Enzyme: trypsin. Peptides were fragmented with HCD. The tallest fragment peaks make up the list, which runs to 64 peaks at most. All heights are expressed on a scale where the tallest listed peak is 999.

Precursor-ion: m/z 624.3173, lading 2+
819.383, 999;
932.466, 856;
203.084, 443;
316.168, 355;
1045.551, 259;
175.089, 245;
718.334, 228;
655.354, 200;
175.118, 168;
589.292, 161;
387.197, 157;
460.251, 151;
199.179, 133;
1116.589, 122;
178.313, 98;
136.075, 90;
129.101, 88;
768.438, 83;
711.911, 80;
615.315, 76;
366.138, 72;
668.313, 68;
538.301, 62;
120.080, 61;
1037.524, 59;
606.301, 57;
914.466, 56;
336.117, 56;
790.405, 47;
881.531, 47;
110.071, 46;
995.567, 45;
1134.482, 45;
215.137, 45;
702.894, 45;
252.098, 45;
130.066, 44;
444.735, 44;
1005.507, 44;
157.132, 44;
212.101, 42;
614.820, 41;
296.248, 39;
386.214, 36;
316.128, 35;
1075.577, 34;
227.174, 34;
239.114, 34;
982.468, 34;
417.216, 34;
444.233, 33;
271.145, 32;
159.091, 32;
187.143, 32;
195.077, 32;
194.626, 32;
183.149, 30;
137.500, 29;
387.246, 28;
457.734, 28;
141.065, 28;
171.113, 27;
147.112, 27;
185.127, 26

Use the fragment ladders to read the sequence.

The precursor, m/z 624.3173 with charge state 2+, has neutral mass 1246.620 Da.

y series, C-terminal residue first, counted from water plus a proton (19.018):
y1 175.118: +156.100 = R
y(n) 460.251: +285.133 = a mass that would fit E + R, or V + W
y(n) 589.292: +129.041 = E
y(n) 718.334: +129.042 = E
y(n) 819.383: +101.049 = T
y(n) 932.466: +113.083 = L/I
y(n) 1045.551: +113.085 = L/I
y(n) 1116.589: +71.038 = A
Mass difference, last y ion to MH+: 131.04 = M

Reading the b ions from the N-terminus, with a proton (1.007) as the start:
b2 203.084: +202.077 = a mass that would fit A + M, or D + S, or T + T
b3 316.168: +113.084 = L/I

Reading, N- to C-terminus: MALLTEE{285.133}R (unresolved stretches are given as masses). Mass does not tell L from I, so L stands for either.

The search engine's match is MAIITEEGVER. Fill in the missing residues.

GVE weighs 285.132, for the gap of 285.133.
The whole peptide comes to 1246.623 Da, against 1246.620 measured.

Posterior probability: 0.99
Assignments:
- 157.13: int AI-CO
- 175.09: a2+
- 175.12: y1+
- 185.13: int AI
- 187.14: int IT-CO
- 199.18: int II-CO
- 203.08: b2+
- 215.14: int IT
- 227.17: int II
- 316.17: b3+
- 457.73: y8-H2O++
- 460.25: y4+
- 589.29: y5+
- 615.32: p-H2O++
- 718.33: y6+
- 819.38: y7+
- 932.47: y8+
- 1045.55: y9+
- 1116.59: y10+